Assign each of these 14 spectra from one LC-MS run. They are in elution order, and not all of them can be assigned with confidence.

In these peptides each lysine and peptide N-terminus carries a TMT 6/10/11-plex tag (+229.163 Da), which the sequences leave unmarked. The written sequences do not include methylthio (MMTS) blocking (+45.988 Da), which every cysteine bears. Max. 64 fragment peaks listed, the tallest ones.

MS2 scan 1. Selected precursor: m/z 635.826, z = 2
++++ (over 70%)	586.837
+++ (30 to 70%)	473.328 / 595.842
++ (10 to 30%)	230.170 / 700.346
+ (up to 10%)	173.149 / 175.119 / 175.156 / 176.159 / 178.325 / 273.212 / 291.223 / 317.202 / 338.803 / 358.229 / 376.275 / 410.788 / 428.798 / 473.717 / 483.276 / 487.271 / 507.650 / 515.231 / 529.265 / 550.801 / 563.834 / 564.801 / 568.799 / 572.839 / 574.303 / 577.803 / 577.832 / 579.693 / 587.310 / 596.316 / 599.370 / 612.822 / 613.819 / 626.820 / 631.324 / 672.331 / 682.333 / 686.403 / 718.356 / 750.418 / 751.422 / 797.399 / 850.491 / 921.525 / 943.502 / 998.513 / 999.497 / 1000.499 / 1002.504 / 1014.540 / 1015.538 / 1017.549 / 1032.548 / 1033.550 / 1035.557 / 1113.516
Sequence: SQEGS(ph)PK (favoured)
Peak identities: precursor-H3PO4^2 at 586.84 | y2 at 473.33 | b5-H3PO4 at 700.35 | whole tag at 230.17 | precursor-H2O^2 at 626.82 | b4 at 631.32 | y1 at 376.28 | b3 at 574.30 | b1 at 317.20 | y4-H3PO4 at 599.37 | b6-H3PO4 at 797.40

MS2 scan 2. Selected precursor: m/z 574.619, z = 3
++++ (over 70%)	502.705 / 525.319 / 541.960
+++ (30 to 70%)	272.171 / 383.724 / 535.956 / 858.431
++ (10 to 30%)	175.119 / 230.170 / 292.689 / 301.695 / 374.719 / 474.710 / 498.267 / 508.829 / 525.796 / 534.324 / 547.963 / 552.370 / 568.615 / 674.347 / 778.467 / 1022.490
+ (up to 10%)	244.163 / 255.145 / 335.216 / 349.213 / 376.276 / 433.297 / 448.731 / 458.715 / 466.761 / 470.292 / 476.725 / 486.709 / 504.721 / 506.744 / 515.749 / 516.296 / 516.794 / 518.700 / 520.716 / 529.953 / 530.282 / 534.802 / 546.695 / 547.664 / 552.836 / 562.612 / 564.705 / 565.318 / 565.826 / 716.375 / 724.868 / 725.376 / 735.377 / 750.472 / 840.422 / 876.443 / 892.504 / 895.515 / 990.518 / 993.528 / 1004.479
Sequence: no peptide assigned

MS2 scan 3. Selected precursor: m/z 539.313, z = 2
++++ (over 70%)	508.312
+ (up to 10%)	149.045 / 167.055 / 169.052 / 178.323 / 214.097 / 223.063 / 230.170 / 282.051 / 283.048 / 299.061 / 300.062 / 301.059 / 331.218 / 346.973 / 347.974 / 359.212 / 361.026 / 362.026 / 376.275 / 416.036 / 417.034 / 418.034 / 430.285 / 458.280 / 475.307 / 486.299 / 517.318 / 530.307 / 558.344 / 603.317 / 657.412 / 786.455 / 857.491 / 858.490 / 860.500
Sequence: not identified

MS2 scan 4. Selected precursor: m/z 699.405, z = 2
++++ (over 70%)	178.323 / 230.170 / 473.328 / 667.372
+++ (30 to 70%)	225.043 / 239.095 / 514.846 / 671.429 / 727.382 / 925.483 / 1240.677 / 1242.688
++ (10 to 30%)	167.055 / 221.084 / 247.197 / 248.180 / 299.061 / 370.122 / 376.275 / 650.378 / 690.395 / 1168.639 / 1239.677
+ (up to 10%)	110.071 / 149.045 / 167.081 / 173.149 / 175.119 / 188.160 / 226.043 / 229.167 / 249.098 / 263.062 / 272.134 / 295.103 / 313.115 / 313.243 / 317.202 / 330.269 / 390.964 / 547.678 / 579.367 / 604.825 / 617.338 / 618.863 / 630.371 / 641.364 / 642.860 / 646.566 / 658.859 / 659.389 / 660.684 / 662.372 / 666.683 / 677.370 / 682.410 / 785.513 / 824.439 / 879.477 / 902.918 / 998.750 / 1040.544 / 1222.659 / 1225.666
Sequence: not identified

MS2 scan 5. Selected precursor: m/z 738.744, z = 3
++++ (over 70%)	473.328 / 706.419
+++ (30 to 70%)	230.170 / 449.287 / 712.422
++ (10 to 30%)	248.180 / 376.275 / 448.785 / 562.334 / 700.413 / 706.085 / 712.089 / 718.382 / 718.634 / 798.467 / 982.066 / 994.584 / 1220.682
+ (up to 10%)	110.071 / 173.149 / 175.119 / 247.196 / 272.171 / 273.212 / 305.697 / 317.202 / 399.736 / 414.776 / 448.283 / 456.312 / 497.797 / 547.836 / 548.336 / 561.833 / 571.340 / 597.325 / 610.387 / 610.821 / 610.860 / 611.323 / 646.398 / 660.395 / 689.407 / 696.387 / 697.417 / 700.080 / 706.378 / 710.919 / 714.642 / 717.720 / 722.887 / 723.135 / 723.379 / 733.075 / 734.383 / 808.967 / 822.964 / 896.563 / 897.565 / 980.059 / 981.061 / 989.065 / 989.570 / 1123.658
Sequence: no confident match

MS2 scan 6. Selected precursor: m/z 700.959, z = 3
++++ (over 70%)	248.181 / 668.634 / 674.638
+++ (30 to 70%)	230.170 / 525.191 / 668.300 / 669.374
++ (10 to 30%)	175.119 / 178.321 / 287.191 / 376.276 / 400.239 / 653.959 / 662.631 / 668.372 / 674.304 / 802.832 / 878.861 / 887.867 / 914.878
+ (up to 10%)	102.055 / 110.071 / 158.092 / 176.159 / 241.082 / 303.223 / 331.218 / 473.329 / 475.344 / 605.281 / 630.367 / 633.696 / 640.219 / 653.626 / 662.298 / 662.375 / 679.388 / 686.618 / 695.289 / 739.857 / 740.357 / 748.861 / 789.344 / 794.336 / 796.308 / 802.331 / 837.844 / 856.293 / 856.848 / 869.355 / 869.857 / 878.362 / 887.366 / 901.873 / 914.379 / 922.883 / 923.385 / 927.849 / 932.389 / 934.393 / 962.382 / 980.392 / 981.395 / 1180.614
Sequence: unknown

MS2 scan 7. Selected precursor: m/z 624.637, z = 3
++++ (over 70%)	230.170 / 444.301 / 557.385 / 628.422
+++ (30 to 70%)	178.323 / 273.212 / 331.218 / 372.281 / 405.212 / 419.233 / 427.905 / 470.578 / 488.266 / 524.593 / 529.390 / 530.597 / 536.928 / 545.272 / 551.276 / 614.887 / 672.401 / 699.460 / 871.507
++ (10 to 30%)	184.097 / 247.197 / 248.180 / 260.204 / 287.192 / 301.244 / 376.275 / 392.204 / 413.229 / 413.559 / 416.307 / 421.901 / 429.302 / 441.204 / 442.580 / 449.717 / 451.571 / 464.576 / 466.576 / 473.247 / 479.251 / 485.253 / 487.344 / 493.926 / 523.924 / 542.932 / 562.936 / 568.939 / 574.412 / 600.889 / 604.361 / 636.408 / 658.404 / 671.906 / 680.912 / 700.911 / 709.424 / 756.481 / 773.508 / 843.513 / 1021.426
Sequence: none found

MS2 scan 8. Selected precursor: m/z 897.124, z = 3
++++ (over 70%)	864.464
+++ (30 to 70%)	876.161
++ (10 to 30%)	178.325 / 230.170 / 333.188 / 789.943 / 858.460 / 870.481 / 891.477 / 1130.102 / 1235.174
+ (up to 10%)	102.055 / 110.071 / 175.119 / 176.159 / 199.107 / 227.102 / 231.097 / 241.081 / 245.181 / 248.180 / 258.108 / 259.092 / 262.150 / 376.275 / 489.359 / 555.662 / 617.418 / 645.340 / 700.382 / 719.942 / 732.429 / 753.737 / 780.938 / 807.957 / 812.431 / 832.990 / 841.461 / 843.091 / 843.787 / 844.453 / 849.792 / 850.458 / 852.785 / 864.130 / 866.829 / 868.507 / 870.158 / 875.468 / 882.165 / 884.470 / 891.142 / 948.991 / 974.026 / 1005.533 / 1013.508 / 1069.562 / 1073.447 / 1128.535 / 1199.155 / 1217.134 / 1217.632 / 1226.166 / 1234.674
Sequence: GTQEIT(ph)GDDRFELIKDGTR (probable)
Calculated mass: 2688.3526 Da
Bond coverage: 5 of 18
From protein: Titin (Ttn, A2ASS6)
Species: Mus musculus
Residues the ladder does not order: G1-E4, I5-D8, R10-D16, G17-T18
Peak identities: precursor-H3PO4^3 at 864.46 | whole tag at 230.17 | y11^2 at 789.94 | y3 at 333.19 | b16-H3PO4^2 at 1130.10 | b8-H3PO4 at 1013.51 | y10^2 at 732.43 | y1 at 175.12 | y11-H2O^2 at 780.94 | b4 at 645.34 | b9-H3PO4 at 1128.54 | b6-H3PO4 at 841.46 | E immonium at 102.06 | y15-H3PO4^2 at 974.03

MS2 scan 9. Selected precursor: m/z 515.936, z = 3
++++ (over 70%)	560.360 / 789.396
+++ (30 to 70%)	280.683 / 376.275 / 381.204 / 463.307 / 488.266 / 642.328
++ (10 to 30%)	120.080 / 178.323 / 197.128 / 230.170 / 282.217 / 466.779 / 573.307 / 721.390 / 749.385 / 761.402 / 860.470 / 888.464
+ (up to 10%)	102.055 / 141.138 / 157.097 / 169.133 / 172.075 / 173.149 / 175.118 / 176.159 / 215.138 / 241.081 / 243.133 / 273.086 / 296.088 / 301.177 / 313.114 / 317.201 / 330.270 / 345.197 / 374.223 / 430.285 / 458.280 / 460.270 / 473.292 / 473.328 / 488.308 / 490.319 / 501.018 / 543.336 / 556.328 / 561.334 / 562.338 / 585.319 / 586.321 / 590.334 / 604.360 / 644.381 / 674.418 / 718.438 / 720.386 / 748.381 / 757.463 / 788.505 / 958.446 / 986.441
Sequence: DIDS(ph)FVPSK (secure)
Calculated mass: 1544.7893 Da
Bond coverage: 6 of 8
From protein: Dihydrolipoyllysine-residue acetyltransferase component of pyruvate dehydrogenase complex, mitochondrial (Dlat, Q8BMF4)
Species: Mus musculus
Residues the ladder does not order: S4-V6
Peak identities: y3 at 560.36 | b5-H3PO4 at 789.40 | y2 at 463.31 | b4-H3PO4 at 642.33 | y3^2 at 280.68 | y1 at 376.28 | whole tag at 230.17 | F immonium at 120.08 | b3 at 573.31 | int VP at 197.13 | b6-H3PO4 at 888.46 | b2 at 458.28 | b1 at 345.20 | b6 at 986.44 | a2 at 430.29 | int VP-CO at 169.13 | a1 at 317.20 | a6 at 958.45 | y3-NH3 at 543.34

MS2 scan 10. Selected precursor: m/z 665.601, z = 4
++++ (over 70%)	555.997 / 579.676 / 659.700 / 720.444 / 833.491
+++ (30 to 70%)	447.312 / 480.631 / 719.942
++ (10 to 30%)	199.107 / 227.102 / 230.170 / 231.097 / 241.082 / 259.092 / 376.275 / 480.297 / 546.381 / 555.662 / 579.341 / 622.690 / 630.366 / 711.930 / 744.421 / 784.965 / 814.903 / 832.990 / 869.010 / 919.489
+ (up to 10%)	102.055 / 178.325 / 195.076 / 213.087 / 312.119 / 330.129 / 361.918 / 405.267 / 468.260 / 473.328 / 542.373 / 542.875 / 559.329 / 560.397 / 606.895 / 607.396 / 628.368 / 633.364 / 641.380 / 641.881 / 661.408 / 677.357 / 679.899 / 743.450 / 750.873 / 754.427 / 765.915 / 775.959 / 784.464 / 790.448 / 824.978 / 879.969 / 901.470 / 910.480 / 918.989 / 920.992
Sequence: none found

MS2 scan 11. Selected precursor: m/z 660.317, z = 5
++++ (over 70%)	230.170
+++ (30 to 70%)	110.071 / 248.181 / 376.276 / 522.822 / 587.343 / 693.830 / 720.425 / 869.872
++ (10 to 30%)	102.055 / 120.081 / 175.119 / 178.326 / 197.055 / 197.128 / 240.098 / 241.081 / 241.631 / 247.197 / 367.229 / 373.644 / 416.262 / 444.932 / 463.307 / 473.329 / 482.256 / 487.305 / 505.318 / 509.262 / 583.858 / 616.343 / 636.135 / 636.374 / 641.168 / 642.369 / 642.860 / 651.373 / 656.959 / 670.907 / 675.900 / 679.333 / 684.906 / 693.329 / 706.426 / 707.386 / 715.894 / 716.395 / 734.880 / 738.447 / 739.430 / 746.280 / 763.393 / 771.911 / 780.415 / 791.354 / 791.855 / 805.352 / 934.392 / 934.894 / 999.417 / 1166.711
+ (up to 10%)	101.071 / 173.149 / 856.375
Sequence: no confident match

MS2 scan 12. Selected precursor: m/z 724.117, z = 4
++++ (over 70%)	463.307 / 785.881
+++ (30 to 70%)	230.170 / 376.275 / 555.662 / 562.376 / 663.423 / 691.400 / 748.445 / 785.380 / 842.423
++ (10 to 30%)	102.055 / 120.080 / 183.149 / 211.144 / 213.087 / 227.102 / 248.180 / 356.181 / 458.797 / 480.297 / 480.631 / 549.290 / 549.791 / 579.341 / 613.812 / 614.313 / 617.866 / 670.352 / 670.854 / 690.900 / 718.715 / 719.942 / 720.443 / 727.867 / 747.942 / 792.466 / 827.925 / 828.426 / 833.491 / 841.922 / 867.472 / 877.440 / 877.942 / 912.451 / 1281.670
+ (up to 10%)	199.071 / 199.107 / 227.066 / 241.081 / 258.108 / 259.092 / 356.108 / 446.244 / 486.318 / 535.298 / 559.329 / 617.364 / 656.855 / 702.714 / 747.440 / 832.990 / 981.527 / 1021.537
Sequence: no reliable match

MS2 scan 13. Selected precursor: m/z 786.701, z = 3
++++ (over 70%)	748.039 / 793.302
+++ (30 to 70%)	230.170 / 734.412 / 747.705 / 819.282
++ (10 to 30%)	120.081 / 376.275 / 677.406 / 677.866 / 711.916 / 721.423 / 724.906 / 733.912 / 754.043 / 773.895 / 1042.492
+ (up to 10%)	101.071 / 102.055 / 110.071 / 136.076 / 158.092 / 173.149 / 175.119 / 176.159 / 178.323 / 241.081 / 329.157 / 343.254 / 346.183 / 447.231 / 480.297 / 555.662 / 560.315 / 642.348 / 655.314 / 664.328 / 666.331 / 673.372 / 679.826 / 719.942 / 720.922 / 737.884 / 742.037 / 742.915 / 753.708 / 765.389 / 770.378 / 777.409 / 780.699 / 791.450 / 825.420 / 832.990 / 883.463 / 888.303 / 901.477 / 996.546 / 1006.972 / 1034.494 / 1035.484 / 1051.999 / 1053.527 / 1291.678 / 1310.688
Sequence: no reliable match

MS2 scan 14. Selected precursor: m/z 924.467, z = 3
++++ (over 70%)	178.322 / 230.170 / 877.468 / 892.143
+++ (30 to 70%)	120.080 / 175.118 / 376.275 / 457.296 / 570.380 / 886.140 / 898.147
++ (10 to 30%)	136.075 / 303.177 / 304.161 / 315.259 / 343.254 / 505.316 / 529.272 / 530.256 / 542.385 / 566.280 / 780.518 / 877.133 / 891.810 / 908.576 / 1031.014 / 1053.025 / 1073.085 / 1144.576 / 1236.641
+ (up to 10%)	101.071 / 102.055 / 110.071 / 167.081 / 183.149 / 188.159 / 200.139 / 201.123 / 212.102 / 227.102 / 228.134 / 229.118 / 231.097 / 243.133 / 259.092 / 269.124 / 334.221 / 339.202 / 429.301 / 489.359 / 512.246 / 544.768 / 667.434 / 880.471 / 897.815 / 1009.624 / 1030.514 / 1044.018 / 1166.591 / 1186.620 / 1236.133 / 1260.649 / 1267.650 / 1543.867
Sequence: unidentified

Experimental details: Taxonomy: Mus musculus. Sample conditions: strain: C57BL/6J; material: quadriceps muscle; extract: TiO2 phosphopeptide enrichment (acetyl-lysine flow-through); sex: female; mixed groups: young, aged, aged + Corylin, pooled reference. The enzyme used for digestion was trypsin. Mass spectrometer: Orbitrap Fusion Lumos.